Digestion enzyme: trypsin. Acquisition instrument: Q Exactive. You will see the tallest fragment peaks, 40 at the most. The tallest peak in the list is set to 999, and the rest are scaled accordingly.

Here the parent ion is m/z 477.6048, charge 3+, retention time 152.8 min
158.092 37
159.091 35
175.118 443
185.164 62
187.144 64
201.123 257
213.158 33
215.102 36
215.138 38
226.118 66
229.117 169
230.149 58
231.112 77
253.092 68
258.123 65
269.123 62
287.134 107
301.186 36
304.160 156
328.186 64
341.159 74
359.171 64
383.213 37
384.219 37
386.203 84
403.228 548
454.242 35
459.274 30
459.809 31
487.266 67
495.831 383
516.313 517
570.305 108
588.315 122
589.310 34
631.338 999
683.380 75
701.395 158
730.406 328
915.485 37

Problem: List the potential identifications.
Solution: TKAWTLVDIVER (99%)

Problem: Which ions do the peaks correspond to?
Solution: y5 631.34, y3 403.23, y4 516.31, y1 175.12, y6 730.41, int. DI-CO 201.12, int. DI 229.12, b6 701.40, y2 304.16, b5 588.32, b5-H2O 570.31, y2-NH3 287.13, y3-NH3 386.20, b6-H2O 683.38, int. AWT-H2O 341.16, b4 487.27, int. AW 258.12, int. AWT 359.17, int. TL-CO 187.14, int. LVD 328.19, int. LV-CO 185.16, b2 230.15, int. TL 215.14, y1-NH3 158.09, b8 915.49, b3 301.19, int. VD 215.10, Imm-W 159.09, int. LV 213.16

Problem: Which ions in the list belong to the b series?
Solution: b2, b3, b4, b5, b6 and b8.